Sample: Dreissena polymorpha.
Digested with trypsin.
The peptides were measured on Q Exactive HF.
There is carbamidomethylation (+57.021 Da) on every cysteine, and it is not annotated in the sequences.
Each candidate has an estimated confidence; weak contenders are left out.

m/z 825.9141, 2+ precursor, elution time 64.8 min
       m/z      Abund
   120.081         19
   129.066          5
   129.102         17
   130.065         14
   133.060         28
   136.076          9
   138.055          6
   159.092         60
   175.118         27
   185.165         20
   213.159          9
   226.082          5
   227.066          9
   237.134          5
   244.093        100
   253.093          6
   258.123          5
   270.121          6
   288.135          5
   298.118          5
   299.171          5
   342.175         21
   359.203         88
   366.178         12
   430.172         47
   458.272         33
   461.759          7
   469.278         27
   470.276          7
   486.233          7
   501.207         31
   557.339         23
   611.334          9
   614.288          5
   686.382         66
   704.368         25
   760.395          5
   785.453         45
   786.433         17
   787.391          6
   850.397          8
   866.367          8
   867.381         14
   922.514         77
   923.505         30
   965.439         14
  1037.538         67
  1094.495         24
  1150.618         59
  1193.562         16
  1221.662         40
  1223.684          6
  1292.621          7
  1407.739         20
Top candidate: DQWALDHVEVVPSR
Confidence in the match: very strong, 99%
PTMs: none | Chemical formula: C73H111N21O23 | Theoretical neutral mass: 1649.8162 Da | Cleavages seen: 11 of 13 | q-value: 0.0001 | Taxon: Dreissena polymorpha | Measured neutral mass: 1649.814 Da | Residues whose order the peaks leave open: D1-Q2, P12-S13
Marked peaks:
159.092  W immonium
175.118  y1
226.082  b2-18
227.066  b2-17
237.134  int HV
244.093  b2
253.093  int DH
258.123  int WA
342.175  y3-17
359.203  y3
366.178  int LDH
430.172  b3
458.272  y4
461.759  y8^2+
486.233  int WALD
501.207  b4
557.339  y5
611.334  y11^2+
614.288  b5
686.382  y6
704.368  y12^2+
785.453  y7
866.367  b7
922.514  y8
965.439  b8
1037.538  y9
1094.495  b9
1150.618  y10
1193.562  b10
1221.662  y11
1292.621  b11
1407.739  y12